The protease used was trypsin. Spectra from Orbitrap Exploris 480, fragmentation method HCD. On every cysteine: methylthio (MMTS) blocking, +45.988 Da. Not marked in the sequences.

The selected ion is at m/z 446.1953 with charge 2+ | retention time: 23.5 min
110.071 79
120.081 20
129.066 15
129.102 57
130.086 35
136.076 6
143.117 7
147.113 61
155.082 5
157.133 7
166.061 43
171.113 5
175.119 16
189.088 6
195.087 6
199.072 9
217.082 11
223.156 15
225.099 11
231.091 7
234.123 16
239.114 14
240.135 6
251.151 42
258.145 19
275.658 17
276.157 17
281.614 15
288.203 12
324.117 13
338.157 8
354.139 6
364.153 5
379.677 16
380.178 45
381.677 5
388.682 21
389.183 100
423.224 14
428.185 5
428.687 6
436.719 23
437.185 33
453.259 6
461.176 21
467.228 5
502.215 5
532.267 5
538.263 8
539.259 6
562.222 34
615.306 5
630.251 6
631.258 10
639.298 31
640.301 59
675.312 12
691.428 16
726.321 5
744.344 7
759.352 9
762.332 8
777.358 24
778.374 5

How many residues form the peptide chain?
Peptide length = 7 residues.

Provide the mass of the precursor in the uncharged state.
Computed: 890.376 Da. Method: (m/z − 1.00728) × 2.

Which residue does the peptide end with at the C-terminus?
The residue is arginine (R).

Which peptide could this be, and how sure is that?
ESLTHCR
Posterior probability: 99%
Lower-ranked matches: n/a

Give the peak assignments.
| m/z | ion |
|---|---|
| 110.071 | immonium H |
| 175.119 | y1 |
| 189.088 | a2 |
| 199.072 | b2-18 |
| 217.082 | b2 |
| 281.614 | y4^2 |
| 324.117 | y2 |
| 338.157 | y5^2 |
| 381.677 | y6^2 |
| 437.185 | parent-18^2 |
| 461.176 | y3 |
| 562.222 | y4 |
| 675.312 | y5 |
| 762.332 | y6 |

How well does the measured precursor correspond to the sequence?
The deviation from the calculated m/z of 446.1942 is +2.5 ppm.

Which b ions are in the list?
b2.